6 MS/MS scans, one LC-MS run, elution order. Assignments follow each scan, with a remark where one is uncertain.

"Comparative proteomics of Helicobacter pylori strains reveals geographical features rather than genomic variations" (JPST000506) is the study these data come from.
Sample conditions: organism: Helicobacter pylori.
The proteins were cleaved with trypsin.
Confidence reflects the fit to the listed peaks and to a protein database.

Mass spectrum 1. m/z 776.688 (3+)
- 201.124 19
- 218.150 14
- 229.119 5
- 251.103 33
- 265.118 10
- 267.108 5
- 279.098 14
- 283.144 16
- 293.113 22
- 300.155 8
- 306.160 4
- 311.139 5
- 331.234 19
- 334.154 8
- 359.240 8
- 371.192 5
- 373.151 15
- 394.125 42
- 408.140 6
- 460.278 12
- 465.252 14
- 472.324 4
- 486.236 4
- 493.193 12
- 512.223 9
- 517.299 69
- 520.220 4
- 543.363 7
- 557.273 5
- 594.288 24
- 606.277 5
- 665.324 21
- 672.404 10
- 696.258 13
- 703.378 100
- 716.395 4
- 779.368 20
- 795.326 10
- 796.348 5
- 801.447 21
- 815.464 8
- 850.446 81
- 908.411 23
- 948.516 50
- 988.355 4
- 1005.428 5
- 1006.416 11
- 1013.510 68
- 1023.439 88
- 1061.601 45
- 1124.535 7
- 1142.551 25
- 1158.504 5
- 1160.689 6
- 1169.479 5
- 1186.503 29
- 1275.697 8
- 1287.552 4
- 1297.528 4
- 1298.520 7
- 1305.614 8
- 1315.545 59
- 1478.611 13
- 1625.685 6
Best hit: DLVYEANEDYEHFWGELAK
Assignment confidence: 90%
Close rivals: none
Theoretical neutral mass: 2327.0382 Da
Residues whose order the peaks leave open: D1-L2, V3-H12, A18-K19
Peak annotations:
- 201.124 19 (a2)
- 218.150 14 (y2)
- 229.119 5 (b2)
- 251.103 33 (?)
- 265.118 10 (?)
- 267.108 5 (?)
- 279.098 14 (?)
- 283.144 16 (?)
- 293.113 22 (?)
- 300.155 8 (internal-GEL)
- 306.160 4 (?)
- 311.139 5 (?)
- 331.234 19 (y3)
- 334.154 8 (?)
- 359.240 8 (?)
- 371.192 5 (internal-GELA)
- 373.151 15 (internal-WGE)
- 394.125 42 (?)
- 408.140 6 (internal-EDY)
- 460.278 12 (y4)
- 465.252 14 (?)
- 472.324 4 (?)
- 486.236 4 (internal-WGEL)
- 493.193 12 (?)
- 512.223 9 (?)
- 517.299 69 (y5)
- 520.220 4 (internal-FWGE)
- 543.363 7 (?)
- 557.273 5 (?)
- 594.288 24 (?)
- 606.277 5 (?)
- 665.324 21 (?)
- 672.404 10 (?)
- 696.258 13 (?)
- 703.378 100 (y6)
- 716.395 4 (?)
- 779.368 20 (?)
- 795.326 10 (?)
- 796.348 5 (?)
- 801.447 21 (?)
- 815.464 8 (?)
- 850.446 81 (y7)
- 908.411 23 (?)
- 948.516 50 (?)
- 988.355 4 (?)
- 1005.428 5 (?)
- 1006.416 11 (?)
- 1013.510 68 (?)
- 1023.439 88 (?)
- 1061.601 45 (?)
- 1124.535 7 (?)
- 1142.551 25 (?)
- 1158.504 5 (?)
- 1160.689 6 (?)
- 1169.479 5 (?)
- 1186.503 29 (?)
- 1275.697 8 (?)
- 1287.552 4 (?)
- 1297.528 4 (?)
- 1298.520 7 (?)
- 1305.614 8 (?)
- 1315.545 59 (?)
- 1478.611 13 (b12)
- 1625.685 6 (b13)
Looks chimeric with: DYDVLFEEAIALR [z=2] - b2 279.098, y3 359.240, b3 394.125, y4 472.324, b4 493.193, y5 543.363, b5 606.277, y6 672.404, y7 801.447, y8 948.516, y9 1061.601, y11 1275.697

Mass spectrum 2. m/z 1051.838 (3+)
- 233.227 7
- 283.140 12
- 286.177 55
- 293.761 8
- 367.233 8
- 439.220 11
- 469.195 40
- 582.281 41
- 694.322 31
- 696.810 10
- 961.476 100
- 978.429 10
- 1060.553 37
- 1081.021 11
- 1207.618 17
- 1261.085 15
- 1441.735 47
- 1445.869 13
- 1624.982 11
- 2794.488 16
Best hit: none found

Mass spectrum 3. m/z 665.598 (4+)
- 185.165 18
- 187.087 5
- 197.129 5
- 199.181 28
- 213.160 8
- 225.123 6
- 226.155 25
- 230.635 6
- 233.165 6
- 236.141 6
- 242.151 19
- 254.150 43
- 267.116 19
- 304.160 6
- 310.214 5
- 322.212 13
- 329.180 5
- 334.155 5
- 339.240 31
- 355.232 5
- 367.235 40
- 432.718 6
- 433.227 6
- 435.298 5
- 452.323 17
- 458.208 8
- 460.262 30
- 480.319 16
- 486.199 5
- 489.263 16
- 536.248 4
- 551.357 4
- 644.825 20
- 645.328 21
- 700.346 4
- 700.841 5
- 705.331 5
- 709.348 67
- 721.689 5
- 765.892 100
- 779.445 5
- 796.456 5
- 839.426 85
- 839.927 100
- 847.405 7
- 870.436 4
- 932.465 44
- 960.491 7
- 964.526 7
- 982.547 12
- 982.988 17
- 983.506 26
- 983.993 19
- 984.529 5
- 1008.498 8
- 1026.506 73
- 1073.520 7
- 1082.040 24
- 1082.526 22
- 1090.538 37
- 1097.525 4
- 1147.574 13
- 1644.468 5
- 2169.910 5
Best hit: unidentified

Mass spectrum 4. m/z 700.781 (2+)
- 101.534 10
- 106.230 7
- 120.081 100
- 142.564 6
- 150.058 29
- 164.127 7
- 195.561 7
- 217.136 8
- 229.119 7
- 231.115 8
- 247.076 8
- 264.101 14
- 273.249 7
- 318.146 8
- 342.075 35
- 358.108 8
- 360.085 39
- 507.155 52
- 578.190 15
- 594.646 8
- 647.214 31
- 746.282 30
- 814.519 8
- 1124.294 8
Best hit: not identified

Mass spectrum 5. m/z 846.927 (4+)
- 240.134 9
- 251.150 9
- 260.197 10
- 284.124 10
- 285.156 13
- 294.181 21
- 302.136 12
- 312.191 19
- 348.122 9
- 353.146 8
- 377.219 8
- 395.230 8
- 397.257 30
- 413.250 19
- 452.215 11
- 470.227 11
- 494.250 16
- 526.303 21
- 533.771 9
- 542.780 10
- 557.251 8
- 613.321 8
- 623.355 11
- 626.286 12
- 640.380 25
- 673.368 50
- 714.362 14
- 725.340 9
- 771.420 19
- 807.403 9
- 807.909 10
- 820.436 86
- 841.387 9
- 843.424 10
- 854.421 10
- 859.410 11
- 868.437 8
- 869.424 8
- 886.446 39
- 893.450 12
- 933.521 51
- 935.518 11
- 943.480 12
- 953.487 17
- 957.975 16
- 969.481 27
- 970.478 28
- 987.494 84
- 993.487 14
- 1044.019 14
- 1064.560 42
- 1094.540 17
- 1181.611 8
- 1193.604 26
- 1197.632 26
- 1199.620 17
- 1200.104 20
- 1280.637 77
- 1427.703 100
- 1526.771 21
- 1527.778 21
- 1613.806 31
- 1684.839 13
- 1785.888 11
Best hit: KQGVLNMDTPLTTAETASVFSEMLFFEHLK
Assignment confidence: 99%
Close rivals: none
Theoretical neutral mass: 3383.6782 Da
Residues whose order the peaks leave open: K1-V4, L5-N6, L29-K30
Peak annotations:
- 240.134 9 (b2-NH3)
- 251.150 9 (internal-HL)
- 260.197 10 (y2)
- 284.124 10 (internal-TAE-H2O)
- 285.156 13 (internal-QGV)
- 294.181 21 (internal-TPL-H2O)
- 302.136 12 (internal-TAE)
- 312.191 19 (internal-TPL)
- 348.122 9 (internal-MDT)
- 353.146 8 (?)
- 377.219 8 (?)
- 395.230 8 (?)
- 397.257 30 (y3)
- 413.250 19 (b4)
- 452.215 11 (?)
- 470.227 11 (?)
- 494.250 16 (b9 2+)
- 526.303 21 (y4)
- 533.771 9 (b10-H2O 2+)
- 542.780 10 (b10 2+)
- 557.251 8 (?)
- 613.321 8 (internal-PLTTAE)
- 623.355 11 (b6-NH3)
- 626.286 12 (?)
- 640.380 25 (b6)
- 673.368 50 (y5)
- 714.362 14 (y11 2+)
- 725.340 9 (?)
- 771.420 19 (b7)
- 807.403 9 (y13 2+)
- 807.909 10 (y13 2+ iso1)
- 820.436 86 (y6)
- 841.387 9 (?)
- 843.424 10 (?)
- 854.421 10 (?)
- 859.410 11 (?)
- 868.437 8 (b8-H2O)
- 869.424 8 (b8-NH3)
- 886.446 39 (b8)
- 893.450 12 (y15 2+)
- 933.521 51 (y7)
- 935.518 11 (?)
- 943.480 12 (?)
- 953.487 17 (?)
- 957.975 16 (y16 2+)
- 969.481 27 (b9-H2O)
- 970.478 28 (b9-NH3)
- 987.494 84 (b9)
- 993.487 14 (y17 2+)
- 1044.019 14 (y18 2+)
- 1064.560 42 (y8)
- 1094.540 17 (y19 2+)
- 1181.611 8 (?)
- 1193.604 26 (y9)
- 1197.632 26 (b11)
- 1199.620 17 (?)
- 1200.104 20 (?)
- 1280.637 77 (y10)
- 1427.703 100 (y11)
- 1526.771 21 (y12)
- 1527.778 21 (y12 iso1)
- 1613.806 31 (y13)
- 1684.839 13 (y14)
- 1785.888 11 (y15)

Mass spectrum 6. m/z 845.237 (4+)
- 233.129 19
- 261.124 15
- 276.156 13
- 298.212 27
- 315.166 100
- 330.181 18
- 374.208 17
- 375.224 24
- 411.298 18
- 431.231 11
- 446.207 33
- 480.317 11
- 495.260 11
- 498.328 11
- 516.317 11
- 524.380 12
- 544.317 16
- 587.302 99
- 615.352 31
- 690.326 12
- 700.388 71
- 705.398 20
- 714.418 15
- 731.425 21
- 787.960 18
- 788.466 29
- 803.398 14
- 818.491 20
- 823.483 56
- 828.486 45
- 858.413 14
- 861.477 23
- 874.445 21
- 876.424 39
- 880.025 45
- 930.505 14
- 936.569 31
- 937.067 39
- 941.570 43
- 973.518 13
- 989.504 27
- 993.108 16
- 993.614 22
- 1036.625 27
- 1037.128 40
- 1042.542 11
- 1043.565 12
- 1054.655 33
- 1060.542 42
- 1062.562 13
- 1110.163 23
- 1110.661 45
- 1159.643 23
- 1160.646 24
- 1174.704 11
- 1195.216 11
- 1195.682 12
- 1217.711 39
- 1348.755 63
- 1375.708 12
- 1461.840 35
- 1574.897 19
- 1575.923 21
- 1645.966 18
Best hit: SVQMPYLGLAVFSLLLALIMYLLKLPDVEK
Assignment confidence: 50%
Close rivals: SVQMPYLGLAVFSLILALIMYLLKLPDVEK (50%)
These differ only by I and L, which have the same mass.
Peak annotations (best match):
- 233.129 19 (internal-PY-CO)
- 261.124 15 (internal-PY)
- 276.156 13 (y2)
- 298.212 27 (internal-LLA)
- 315.166 100 (b3)
- 330.181 18 (?)
- 374.208 17 (internal-PYL)
- 375.224 24 (y3)
- 411.298 18 (internal-LLLA)
- 431.231 11 (internal-PYLG)
- 446.207 33 (b4)
- 480.317 11 (?)
- 495.260 11 (?)
- 498.328 11 (?)
- 516.317 11 (?)
- 524.380 12 (?)
- 544.317 16 (internal-PYLGL)
- 587.302 99 (y5)
- 615.352 31 (internal-PYLGLA)
- 690.326 12 (?)
- 700.388 71 (y6)
- 705.398 20 (?)
- 714.418 15 (?)
- 731.425 21 (y12 2+)
- 787.960 18 (y13 2+)
- 788.466 29 (y13 2+ iso1)
- 803.398 14 (?)
- 818.491 20 (?)
- 823.483 56 (y14 2+)
- 828.486 45 (y7)
- 858.413 14 (b8-H2O)
- 861.477 23 (?)
- 874.445 21 (?)
- 876.424 39 (b8)
- 880.025 45 (y15 2+)
- 930.505 14 (?)
- 936.569 31 (y16 2+)
- 937.067 39 (y16 2+ iso1)
- 941.570 43 (y8)
- 973.518 13 (?)
- 989.504 27 (b9)
- 993.108 16 (y17 2+)
- 993.614 22 (y17 2+ iso1)
- 1036.625 27 (y18 2+)
- 1037.128 40 (y18 2+ iso1)
- 1042.542 11 (b10-H2O)
- 1043.565 12 (?)
- 1054.655 33 (y9)
- 1060.542 42 (b10)
- 1062.562 13 (?)
- 1110.163 23 (y19 2+)
- 1110.661 45 (y19 2+ iso1)
- 1159.643 23 (?)
- 1160.646 24 (?)
- 1174.704 11 (?)
- 1195.216 11 (y21 2+)
- 1195.682 12 (?)
- 1217.711 39 (y10)
- 1348.755 63 (y11)
- 1375.708 12 (b13-H2O)
- 1461.840 35 (y12)
- 1574.897 19 (?)
- 1575.923 21 (?)
- 1645.966 18 (y14)